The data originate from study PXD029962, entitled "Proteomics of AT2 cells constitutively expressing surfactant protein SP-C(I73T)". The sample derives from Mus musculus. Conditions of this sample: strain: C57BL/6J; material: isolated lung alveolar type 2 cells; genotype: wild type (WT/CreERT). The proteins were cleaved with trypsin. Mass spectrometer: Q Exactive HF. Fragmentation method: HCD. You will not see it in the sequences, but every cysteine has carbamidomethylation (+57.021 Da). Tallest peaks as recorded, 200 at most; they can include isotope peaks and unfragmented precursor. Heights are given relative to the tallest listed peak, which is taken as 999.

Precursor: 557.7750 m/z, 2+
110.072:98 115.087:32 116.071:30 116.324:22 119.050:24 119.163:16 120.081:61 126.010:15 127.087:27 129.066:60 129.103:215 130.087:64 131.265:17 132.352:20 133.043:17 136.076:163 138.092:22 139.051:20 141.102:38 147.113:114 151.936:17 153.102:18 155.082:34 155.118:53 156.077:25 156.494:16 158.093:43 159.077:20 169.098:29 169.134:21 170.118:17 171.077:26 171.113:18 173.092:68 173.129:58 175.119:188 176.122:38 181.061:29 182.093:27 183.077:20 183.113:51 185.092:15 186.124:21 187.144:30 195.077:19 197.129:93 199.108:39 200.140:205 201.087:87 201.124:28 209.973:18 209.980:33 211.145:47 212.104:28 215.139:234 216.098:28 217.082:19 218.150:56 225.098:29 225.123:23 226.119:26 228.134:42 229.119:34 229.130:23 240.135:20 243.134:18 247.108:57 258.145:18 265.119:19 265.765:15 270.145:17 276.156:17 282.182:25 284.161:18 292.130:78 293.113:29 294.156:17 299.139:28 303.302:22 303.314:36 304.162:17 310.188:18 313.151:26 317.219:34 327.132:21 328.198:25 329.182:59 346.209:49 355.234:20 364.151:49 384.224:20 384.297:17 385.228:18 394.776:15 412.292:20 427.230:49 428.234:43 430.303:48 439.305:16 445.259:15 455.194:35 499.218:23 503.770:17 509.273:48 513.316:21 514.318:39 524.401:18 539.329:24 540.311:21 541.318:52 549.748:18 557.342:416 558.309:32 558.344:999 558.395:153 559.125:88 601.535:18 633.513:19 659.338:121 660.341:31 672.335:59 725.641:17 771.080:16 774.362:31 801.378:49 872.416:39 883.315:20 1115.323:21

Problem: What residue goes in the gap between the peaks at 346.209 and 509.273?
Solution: With a residue mass of 163.063, tyrosine (Y) matches the gap of 163.064.

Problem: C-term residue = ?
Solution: That is lysine (K).

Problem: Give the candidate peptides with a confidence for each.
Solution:
- ELAEYYQAK - very strong

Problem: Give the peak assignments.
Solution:
  215.14 a2
  129.10 y1-H2O
  200.14 y2-H2O
  136.08 imm. Y
  147.11 y1
  130.09 y1-NH3
  672.34 y5
  329.18 y3-NH3
  218.15 y2
  364.15 internal-AEY
  346.21 y3
  801.38 y6
  509.27 y4
  872.42 y7
  455.19 internal-YYQ
  201.12 y2-NH3
  328.20 y3-H2O
  225.12 b2-H2O
  243.13 b2

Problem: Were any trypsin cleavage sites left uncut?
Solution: None were missed.